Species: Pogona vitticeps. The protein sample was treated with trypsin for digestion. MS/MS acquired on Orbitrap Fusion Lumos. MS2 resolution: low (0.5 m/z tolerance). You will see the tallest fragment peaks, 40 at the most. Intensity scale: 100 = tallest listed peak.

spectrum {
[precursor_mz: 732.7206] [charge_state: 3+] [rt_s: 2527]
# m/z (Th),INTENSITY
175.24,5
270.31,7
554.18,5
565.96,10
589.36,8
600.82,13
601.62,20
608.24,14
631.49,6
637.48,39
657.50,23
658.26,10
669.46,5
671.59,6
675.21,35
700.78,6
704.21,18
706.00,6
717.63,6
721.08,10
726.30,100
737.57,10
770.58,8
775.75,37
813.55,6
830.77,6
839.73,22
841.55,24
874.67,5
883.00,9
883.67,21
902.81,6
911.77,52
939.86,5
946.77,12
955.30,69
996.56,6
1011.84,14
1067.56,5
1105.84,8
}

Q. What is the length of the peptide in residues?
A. Residue count: 23.

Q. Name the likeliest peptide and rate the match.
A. SSLSGSQVHLAGAAGSPRASLSR (very strong, 99%)

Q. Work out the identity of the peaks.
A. 600.82 [y13++]; 608.24 [y19+++ or b20+++]; 637.48 [y20+++]; 657.50 [y14++]; 706.00 [b16++]; 726.30 [y15++]; 775.75 [y16++]; 839.73 [y17++]; 883.00 [y18++]; 911.77 [y19++ or b20++]; 955.30 [y20++]; 996.56 [b10]; 1011.84 [y21++ or b22++]; 1067.56 [b11]